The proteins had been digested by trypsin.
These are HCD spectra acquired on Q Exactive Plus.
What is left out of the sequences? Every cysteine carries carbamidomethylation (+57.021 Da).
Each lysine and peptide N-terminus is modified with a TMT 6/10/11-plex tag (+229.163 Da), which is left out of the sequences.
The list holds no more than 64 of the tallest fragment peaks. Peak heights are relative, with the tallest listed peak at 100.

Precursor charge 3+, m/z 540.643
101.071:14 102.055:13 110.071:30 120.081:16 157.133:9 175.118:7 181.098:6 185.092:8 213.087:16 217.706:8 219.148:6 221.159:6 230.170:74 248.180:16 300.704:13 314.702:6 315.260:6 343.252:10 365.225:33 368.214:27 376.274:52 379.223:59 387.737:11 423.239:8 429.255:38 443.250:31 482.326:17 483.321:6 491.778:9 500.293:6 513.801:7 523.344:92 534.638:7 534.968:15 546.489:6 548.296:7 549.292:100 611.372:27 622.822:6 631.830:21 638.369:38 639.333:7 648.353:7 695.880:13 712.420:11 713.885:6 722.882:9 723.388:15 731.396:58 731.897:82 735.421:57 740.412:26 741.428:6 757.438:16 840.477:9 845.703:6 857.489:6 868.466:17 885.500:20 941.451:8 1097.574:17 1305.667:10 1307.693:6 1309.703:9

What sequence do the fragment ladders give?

The precursor ion at m/z 540.643 carries charge 3+, so its neutral mass is 1618.907 Da.

y ladder, starting at 19.018 for water plus a proton, read from the C-terminus:
y1 376.274: +357.256 = K(+229.16)
y2 523.344: +147.070 = F
y3 638.369: +115.025 = D
y4 735.421: +97.052 = P
Step from the last y ion to MH+: 884.49 = an unassigned stretch

b ladder from the N-terminus, baseline proton = 1.007:
b1 343.252: +342.245 = L/I with the terminal +229.16
b? 757.438: +414.186 = an unassigned stretch
b? 885.500: +128.062 = Q
b? 1097.574: +212.074 = perhaps D + P (order unknown)
Difference between MH+ less water and the last b ion: 504.33 = perhaps F + K(+229.16) (order unknown)

Sequence with mass gaps: L[gap 414.186]QPDFK. I and L are not distinguished.

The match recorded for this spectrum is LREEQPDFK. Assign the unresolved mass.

414.186 Da is REE, whose residues add up to 414.186.
The whole peptide comes to 1618.908 Da, against 1618.907 measured.

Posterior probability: 0.99
Peak identities: 101.071 imm Q, 102.055 imm E, 120.081 imm F, 185.092 internal-PD-CO, 213.087 internal-PD, 230.170 intact tag, 314.702 b3^2+, 315.260 a1, 343.252 b1, 368.214 y4^2+, 376.274 y1, 379.223 b4^2+, 423.239 y5-H2O^2+, 443.250 b5^2+, 482.326 b2-NH3, 491.778 b6^2+, 523.344 y2, 534.638 precursor-H2O^3+, 534.968 precursor-NH3^3+, 549.292 b7^2+, 611.372 b3-NH3, 622.822 b8^2+, 638.369 y3, 639.333 y8^2+, 735.421 y4, 740.412 b4-NH3, 757.438 b4, 868.466 b5-NH3, 885.500 b5, 1097.574 b7